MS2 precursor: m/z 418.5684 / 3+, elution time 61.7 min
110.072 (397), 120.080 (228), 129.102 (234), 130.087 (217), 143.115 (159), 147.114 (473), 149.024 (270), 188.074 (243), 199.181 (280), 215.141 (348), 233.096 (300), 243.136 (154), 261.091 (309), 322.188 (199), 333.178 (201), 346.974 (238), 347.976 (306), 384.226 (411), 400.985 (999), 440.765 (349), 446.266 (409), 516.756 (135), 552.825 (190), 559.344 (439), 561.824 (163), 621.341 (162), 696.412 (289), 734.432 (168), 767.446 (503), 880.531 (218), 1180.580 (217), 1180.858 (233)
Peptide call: MELLAHLLGEK (0.99)
Calculated monoisotopic mass: 1252.6849 Da
Precursor error: -1.3 ppm
Backbone bonds with an ion: 9 of 10
Taxon: Homo sapiens
Observed mass: 1252.683 Da
Ion assignments: 147.114 (y1) | 333.178 (y3) | 446.266 (y4) | 559.344 (y5) | 696.412 (y6) | 767.446 (y7) | 384.226 (y7++) | 880.531 (y8) | 440.765 (y8++) | 561.824 (y10++) | 261.091 (b2) | 129.102 (y1-H2O) | 130.087 (y1-NH3) | 552.825 (y10-H2O++) | 233.096 (a2) | 215.141 (internal EL-CO) | 243.136 (internal EL) | 322.188 (internal LAH) | 110.072 (imm. H)

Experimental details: Species: Homo sapiens. Recorded for this sample: material: skin. Digest: trypsin. Note that the data were acquired on Orbitrap Exploris 480 with HCD fragmentation.